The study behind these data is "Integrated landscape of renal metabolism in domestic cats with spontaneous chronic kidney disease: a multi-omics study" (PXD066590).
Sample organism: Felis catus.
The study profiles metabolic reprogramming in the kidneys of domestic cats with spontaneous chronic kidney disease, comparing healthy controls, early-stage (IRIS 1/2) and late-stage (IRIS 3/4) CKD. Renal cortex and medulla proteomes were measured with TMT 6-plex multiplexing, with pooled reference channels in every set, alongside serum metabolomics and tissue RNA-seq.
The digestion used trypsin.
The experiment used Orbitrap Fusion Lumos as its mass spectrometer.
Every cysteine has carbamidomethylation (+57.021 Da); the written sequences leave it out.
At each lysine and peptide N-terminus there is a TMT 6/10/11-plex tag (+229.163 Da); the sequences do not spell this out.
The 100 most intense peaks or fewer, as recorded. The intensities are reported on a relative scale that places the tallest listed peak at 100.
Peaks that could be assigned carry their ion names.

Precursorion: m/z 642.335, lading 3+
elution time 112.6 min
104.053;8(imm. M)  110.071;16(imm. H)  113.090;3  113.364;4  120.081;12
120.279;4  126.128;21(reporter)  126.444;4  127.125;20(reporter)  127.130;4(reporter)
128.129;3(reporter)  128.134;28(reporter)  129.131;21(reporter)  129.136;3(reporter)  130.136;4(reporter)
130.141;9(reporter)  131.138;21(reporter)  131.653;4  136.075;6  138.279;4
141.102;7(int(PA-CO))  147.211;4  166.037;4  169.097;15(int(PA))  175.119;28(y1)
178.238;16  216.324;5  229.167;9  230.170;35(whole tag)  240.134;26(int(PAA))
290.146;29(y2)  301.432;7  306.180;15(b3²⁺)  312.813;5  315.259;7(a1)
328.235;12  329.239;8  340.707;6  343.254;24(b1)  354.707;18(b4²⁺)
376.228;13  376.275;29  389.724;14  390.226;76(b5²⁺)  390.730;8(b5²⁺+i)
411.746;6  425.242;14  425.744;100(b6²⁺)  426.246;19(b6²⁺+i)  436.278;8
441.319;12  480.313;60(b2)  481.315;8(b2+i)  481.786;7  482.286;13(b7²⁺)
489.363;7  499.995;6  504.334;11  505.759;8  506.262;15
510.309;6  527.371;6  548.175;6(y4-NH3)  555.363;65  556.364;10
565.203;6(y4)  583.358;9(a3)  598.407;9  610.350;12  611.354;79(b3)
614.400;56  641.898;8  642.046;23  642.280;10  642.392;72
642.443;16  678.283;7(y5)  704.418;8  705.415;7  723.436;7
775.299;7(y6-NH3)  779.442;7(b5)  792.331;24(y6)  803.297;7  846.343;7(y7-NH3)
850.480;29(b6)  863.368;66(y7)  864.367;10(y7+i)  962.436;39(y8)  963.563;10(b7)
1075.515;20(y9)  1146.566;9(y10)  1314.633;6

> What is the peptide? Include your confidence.
IHMPAALVANLCDDR
Probability: 0.99